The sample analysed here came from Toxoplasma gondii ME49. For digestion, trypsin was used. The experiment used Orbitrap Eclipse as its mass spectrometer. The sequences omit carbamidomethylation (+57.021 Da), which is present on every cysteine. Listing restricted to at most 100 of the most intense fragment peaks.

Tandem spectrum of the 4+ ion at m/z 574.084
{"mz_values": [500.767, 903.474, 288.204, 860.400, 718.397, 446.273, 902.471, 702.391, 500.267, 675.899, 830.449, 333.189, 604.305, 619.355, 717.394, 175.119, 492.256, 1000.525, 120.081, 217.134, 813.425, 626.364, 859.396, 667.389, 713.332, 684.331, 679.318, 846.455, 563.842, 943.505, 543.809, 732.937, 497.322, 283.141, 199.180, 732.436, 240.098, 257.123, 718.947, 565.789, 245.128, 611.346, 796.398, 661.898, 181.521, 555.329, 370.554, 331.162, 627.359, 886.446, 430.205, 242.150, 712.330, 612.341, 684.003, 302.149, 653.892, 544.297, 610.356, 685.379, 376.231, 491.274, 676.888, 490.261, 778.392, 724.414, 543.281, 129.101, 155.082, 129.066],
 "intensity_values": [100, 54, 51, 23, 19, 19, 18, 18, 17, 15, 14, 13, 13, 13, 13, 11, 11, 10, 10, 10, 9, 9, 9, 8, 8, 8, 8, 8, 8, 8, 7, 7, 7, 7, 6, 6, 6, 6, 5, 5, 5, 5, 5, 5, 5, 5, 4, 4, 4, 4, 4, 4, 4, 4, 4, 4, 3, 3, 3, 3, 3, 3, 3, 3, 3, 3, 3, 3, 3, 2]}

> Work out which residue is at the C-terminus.
The residue is arginine (R).

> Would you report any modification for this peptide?
No modification to report.

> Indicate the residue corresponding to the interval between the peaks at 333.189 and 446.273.
That is a gap of 113.084, so it matches leucine or isoleucine (L/I) (residue mass 113.084).

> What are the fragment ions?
{"175.119": "y1 +R", "333.189": "y3 +SA", "446.273": "y4 +L", "702.391": "y6 +QQ", "830.449": "y7 +Q", "626.364": "b5", "555.329": "b9(2+)", "370.554": "b9(3+)", "619.355": "b10(2+) +Q", "675.899": "b11(2+) +I", "732.436": "b12(2+) +I", "813.425": "y7-NH3", "120.081": "b2-NH3(2+)", "610.356": "b10-H2O(2+)", "667.389": "b11-NH3(2+)", "732.937": "b12(2+) iso1"}

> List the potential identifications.
VREQIKVQQQIIQQQLSAR
Probability correct: 99%
Further peaks fit a co-eluting peptide: FPGQLNSDLR [z=2] - b2 245.128, y2 288.204, b3 302.149, y4 490.261, y5 604.305, y6 717.394, b8 859.396, y8 902.471